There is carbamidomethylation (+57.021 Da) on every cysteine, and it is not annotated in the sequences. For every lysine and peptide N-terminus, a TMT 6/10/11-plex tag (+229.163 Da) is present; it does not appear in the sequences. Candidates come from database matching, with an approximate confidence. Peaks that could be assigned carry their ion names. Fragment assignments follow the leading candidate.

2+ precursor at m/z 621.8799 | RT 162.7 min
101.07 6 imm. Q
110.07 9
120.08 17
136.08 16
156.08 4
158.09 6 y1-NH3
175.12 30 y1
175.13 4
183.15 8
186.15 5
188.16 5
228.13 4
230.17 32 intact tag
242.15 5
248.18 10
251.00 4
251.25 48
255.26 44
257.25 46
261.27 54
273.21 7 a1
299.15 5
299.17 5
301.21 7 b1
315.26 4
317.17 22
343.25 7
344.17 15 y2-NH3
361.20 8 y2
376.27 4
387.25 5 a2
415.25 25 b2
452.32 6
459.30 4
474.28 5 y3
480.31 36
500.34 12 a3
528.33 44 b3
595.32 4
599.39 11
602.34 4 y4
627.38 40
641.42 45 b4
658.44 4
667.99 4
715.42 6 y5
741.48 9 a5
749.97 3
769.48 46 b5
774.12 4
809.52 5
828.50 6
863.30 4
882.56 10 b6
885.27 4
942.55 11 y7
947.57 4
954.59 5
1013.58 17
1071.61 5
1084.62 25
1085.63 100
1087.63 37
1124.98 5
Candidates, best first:
1. ANLLQLWR	confident, 99%
Theoretical neutral mass: 1241.7447 Da
Explained intensity: 33%
Bond coverage: 7 of 7
Protein: Glycine--tRNA ligase (MGAL_10B063688, A0A8B6D126)
Taxon: Mytilus galloprovincialis

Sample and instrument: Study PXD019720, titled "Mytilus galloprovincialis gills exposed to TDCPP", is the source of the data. Sample from Mytilus galloprovincialis. The sample: run type: fraction series; material: gills; mixed conditions: control, solvent control (acetone) and TDCPP 10 µg/L at 7 and 28 days; extract: high pH reversed-phase peptide fraction; fraction: fraction 8. Digestion enzyme: trypsin. For these measurements the instrument was LTQ Orbitrap Elite.